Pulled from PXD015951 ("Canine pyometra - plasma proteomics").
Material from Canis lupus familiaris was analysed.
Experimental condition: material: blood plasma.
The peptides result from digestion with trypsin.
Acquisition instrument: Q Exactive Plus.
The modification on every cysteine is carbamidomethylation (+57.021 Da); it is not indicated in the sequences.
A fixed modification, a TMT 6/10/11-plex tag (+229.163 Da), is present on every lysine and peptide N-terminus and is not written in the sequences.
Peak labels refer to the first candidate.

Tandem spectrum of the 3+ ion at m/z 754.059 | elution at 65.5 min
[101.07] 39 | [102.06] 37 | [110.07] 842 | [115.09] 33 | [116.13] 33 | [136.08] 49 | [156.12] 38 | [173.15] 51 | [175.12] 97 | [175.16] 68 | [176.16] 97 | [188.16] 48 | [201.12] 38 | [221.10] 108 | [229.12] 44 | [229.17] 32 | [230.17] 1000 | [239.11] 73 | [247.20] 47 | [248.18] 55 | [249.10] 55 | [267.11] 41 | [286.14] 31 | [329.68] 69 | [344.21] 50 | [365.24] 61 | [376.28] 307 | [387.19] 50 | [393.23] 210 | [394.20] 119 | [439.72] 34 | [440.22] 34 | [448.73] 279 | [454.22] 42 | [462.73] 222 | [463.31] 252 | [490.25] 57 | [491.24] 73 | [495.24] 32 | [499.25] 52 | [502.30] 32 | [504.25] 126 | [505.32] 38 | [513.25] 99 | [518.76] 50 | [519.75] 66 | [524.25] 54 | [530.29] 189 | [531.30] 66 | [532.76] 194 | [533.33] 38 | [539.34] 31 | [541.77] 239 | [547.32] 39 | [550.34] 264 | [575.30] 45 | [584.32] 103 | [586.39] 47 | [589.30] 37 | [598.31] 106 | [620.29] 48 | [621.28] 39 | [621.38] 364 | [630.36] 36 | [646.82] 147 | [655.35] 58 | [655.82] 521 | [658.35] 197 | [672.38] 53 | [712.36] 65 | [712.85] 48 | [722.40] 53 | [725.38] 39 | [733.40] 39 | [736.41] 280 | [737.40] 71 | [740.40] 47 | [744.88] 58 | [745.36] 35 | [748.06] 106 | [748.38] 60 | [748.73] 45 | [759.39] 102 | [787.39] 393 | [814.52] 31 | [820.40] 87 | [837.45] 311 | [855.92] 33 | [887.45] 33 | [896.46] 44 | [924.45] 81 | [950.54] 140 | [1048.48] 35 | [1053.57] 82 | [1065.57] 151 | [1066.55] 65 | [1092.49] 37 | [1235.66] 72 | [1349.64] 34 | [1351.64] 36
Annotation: [(376.28, "y1+"), (463.31, "y2+"), (550.34, "y3+"), (621.38, "y4+"), (736.41, "y5+"), (837.45, "y6+"), (950.54, "y7+"), (1065.57, "y8+"), (1235.66, "y10+"), (737.40, "y12++"), (393.23, "b1+"), (530.29, "b2+"), (658.35, "b3+"), (329.68, "b3++"), (787.39, "b4+"), (394.20, "b4++"), (924.45, "b5+"), (462.73, "b5++"), (513.25, "b6++"), (541.77, "b7++"), (598.31, "b8++"), (655.82, "b9++"), (712.36, "b10++"), (820.40, "b12++"), (855.92, "b13++"), (454.22, "b5-NH3++"), (504.25, "b6-H2O++"), (532.76, "b7-H2O++"), (589.30, "b8-H2O++"), (646.82, "b9-H2O++"), (365.24, "a1+"), (502.30, "a2+"), (630.36, "a3+"), (759.39, "a4+"), (896.46, "a5+"), (748.06, "p-H2O+++"), (748.38, "p-NH3+++"), (201.12, "int(LD-CO)"), (221.10, "int(HT-H2O)"), (229.12, "int(LD)"), (239.11, "int(HT)"), (249.10, "int(EH-H2O)"), (267.11, "int(EH)"), (286.14, "int(GLD)"), (387.19, "int(TGLD)"), (101.07, "immonium Q"), (102.06, "immonium E"), (110.07, "immonium H"), (136.08, "immonium Y"), (230.17, "tag ion")]
Peptide candidates:
#1 YHQEHTGLDLTDASSK | high
Modifications: only the fixed ones | Formula: C92[13C]8H156N24[15N]2O33 | Cleavages seen: 15 of 15 | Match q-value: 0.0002 | From protein: Apolipoprotein B (APOB, A0A8I3S4D1) | Residues whose order the peaks leave open: none